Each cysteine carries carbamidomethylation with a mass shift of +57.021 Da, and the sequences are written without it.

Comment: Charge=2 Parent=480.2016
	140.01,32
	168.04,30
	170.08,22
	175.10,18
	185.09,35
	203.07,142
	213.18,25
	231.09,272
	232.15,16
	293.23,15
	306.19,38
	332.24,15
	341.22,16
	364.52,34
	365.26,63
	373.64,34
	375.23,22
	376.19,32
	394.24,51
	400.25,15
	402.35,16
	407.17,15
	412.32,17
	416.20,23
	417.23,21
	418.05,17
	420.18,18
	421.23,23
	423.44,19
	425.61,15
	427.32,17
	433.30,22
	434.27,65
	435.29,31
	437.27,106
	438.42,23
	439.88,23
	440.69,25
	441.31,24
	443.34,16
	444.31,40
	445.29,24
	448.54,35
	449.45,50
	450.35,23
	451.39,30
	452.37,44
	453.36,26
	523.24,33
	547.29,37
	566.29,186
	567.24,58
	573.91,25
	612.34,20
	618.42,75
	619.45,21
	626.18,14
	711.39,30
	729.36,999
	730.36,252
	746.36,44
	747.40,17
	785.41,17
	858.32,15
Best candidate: TEYEMMR, near certain, 99%
Elemental formula: C39H62N10O14S2
Matched intensity: 65%
Backbone bonds with an ion: 4 of 6
Source protein: Aminoglycoside phosphotransferase domain-containing protein (TCDM_08893, V5BFW1)
Species: Trypanosoma cruzi
Measured neutral mass: 958.389 Da
Order not shown by the fragments: T1-E2, M6-R7
Interpreted peaks: y5 (729.36), b2 (231.09), y5 M+1 (730.36), y4 (566.29), a2 (203.07), y3 (437.27), y5(2+) (365.26), y4 M+1 (567.24), b3 (394.24), y2 (306.19), b4 (523.24), b3-18 (376.19), y5-18 (711.39), b2-18 (213.18), y3 M+1 (438.42)

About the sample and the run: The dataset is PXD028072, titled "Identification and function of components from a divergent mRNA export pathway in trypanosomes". Sample: Trypanosoma cruzi Dm28c. Conditions of this sample: strain: Dm28c; treatment: pull-down bait TcSub2. Protein digestion was performed with trypsin. The mass spectrometer was LTQ Orbitrap XL ETD. Fragment tolerance: 0.5 m/z.